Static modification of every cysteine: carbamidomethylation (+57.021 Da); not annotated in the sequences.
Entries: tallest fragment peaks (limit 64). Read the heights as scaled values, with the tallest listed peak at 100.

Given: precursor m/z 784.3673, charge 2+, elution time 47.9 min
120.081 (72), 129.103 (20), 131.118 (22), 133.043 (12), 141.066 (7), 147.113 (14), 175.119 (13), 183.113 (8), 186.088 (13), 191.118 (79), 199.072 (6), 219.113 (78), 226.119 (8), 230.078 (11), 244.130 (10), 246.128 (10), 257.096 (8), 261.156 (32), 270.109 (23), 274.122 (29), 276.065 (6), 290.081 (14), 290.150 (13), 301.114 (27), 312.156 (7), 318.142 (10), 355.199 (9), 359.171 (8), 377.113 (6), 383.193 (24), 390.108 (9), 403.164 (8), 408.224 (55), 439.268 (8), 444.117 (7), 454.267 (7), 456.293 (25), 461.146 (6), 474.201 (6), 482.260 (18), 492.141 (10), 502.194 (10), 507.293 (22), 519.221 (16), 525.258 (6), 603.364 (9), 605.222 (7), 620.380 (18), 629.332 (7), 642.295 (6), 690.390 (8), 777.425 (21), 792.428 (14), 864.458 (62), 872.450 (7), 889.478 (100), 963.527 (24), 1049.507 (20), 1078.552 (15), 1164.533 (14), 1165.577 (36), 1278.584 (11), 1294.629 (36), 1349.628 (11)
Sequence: AFANDCPGDLVFNK
Est. probability: 99%
PTMs: only the fixed ones; Molecular formula: C69H102N18O22S; Matched intensity: 63%
Matched peaks: y8 at 889.48, a2 at 191.12, b2 at 219.11, Imm-F at 120.08, y3 at 408.22, y2 at 261.16, int. AND at 301.11, int. PGDL at 383.19, int. PGD at 270.11, y4 at 507.29, y9 at 1049.51, y1-H2O at 129.10, int. PGDLV at 482.26, y5 at 620.38, b5 at 519.22, y7 at 792.43, y10 at 1164.53, y1 at 147.11, b3 at 290.15, int. AN at 186.09, Imm-C(cam) at 133.04, int. ND at 230.08, y11 at 1278.58, y12 at 1349.63, b5-NH3 at 502.19, y2-NH3 at 244.13, int. NDC at 390.11, int. PGDLVF at 629.33, y8-NH3 at 872.45, int. DC at 276.07, y9++ at 525.26, int. ANDC at 461.15
Probable co-eluting peptide: LCESDVSSSFPALR, charge 2, m/z 784.38; its peaks: y1 at 175.12, b2 at 274.12, b3 at 403.16, y4 at 456.29, y5 at 603.36, b5 at 605.22, y6 at 690.39, y7 at 777.43, y8 at 864.46, y9 at 963.53, y10 at 1078.55, y12 at 1294.63

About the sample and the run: Enzymatic digestion was performed using trypsin. Fragmentation was done with HCD.